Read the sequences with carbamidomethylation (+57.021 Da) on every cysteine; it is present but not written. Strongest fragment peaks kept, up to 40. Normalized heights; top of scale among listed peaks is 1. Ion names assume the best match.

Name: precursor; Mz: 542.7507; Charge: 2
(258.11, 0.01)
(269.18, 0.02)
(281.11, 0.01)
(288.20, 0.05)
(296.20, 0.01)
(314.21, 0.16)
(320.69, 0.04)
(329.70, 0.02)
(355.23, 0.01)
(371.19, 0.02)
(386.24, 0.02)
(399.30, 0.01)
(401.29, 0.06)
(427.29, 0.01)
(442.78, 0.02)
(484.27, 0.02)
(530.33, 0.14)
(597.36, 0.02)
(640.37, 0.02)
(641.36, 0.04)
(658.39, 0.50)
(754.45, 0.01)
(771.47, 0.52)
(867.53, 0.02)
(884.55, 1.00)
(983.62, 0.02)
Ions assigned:
- 281.11: y2 +FD
ID: SEVNFNIFD
Probability correct: 0.60
Neutral mass: 1083.487 Da
Likely interfering peptide: TVLLQELIR (2+), giving y2 288.20, b3 314.21, y3 401.29, b4 427.29, y4 530.33, y5 658.39, y6 771.47, y7 884.55, y8 983.62

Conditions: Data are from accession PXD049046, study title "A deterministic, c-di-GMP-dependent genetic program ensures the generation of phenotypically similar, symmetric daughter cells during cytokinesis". Organism: Myxococcus xanthus. The sample: material: cells; treatment: biotin 100 µM and cephalexin 35 µg/ml; time: 4 h; medium: 1% CTT liquid medium; extract: streptavidin enrichment of biotinylated proteins, on-bead tryptic digest. Protease: trypsin. How were the spectra acquired? On Orbitrap Exploris 480, using HCD.